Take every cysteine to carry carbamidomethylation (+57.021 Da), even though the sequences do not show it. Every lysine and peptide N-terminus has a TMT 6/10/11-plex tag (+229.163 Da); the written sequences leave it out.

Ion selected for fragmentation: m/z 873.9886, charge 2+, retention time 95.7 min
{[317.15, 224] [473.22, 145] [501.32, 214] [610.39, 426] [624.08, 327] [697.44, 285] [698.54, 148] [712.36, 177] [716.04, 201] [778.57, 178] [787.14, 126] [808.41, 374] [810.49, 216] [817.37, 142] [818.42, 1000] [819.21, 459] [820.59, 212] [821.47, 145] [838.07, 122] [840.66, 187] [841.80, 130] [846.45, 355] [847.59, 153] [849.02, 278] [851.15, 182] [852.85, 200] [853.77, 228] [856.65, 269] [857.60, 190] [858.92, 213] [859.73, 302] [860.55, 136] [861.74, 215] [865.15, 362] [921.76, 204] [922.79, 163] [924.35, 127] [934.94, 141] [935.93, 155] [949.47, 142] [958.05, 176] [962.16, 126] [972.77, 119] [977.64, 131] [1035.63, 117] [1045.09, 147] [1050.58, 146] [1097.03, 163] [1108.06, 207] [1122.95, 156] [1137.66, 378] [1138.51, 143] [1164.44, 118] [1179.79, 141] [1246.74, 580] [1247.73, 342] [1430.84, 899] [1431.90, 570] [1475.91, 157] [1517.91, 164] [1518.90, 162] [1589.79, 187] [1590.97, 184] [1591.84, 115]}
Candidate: SPSPGGPQLSPQLPR
Probability correct: 0.99
Modifications: only the fixed ones; Molecular formula: C74[13C]4H128N21[15N]O23; Mass error: -0.0 ppm; Matched intensity: 40%; Cleavages seen: 7 of 14; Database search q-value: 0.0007; From protein: Nck-associated protein 5-like (NCKAP5L, Q9HCH0); Position in protein: 468-482; Neutral mass: 1745.963 Da; Order not fixed by the main ion series: P2-S3, P4-G6, P7-Q8, P11-L13, P14-R15
Fragment matches: b(1) = 317.15 | a(3) = 473.22 | b(3) = 501.32 | y(5) = 610.39 | y(12)++ = 624.08 | y(6) = 697.44 | y(6) M+1 = 698.54 | b(6) = 712.36 | y(14)++ = 716.04 | y(7) = 810.49 | prec-H2O++ = 865.15 | y(9) = 1035.63 | b(9) = 1050.58 | b(10) = 1137.66 | b(10) M+1 = 1138.51 | y(12) = 1246.74 | y(12) M+1 = 1247.73 | y(14) = 1430.84 | y(14) M+1 = 1431.90 | b(13) = 1475.91

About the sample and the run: Species: Homo sapiens. Proteins were proteolysed with trypsin. Mass spectrometer Orbitrap Fusion, fragmentation CID. MS2 resolution: low (0.5 m/z tolerance).